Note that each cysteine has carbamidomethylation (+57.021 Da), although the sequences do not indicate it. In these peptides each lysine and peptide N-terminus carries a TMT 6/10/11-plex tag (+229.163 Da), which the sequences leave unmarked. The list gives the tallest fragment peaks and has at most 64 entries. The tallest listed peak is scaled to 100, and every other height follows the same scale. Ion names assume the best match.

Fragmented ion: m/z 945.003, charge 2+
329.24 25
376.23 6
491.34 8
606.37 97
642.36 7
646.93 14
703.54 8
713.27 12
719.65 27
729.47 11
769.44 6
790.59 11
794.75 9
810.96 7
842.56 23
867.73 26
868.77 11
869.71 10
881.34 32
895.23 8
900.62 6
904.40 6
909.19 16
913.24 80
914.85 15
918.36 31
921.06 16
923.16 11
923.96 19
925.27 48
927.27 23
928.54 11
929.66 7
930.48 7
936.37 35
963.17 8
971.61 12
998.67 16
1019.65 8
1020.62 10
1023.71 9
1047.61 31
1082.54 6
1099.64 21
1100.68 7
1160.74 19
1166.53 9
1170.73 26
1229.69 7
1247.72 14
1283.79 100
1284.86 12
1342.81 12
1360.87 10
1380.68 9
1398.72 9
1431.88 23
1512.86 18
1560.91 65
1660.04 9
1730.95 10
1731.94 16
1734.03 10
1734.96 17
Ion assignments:
y3	329.24
b2	491.34
b3	606.37
y6	642.36
b4	719.65
y7	729.47
b5	790.59
y8	842.56
b6-H2O	900.62
p-H2O++	936.37
y9	971.61
a7	1019.65
b7	1047.61
y10-NH3	1082.54
y10	1099.64
y10 13C	1100.68
b8	1160.74
y11	1170.73
b9-H2O	1229.69
b9	1247.72
y12	1283.79
y12 13C	1284.86
b10-H2O	1342.81
b10	1360.87
y13	1398.72
b11	1431.88
y14	1512.86
b12	1560.91
Candidates, best first:
  FNDLAQELSIAEPGR: 99%
Mods: only the fixed ones
Formula: C80[13C]4H134N21[15N]O27
Calculated mass: 1887.9893 Da
Backbone bonds with an ion: 12 of 14
Protein match: Protein cramped-like (CRAMP1, Q96RY5)
Protein positions: 1236-1250
Protein's organism: Homo sapiens

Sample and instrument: This sample is of Homo sapiens origin. Conditions of this sample: run type: fraction series; strain: Jurkat; material: cells; health: T-cell acute lymphoblastic leukemia cell line; time: 4 hours; tmt channels: vehicle (DMSO) x3, ALV1 1 µM, ALV2 1 µM; fraction: 18. Digestion protease: trypsin. Instrument and fragmentation method: Orbitrap Fusion Lumos, CID. Expect fragment mass errors of up to 0.5 m/z.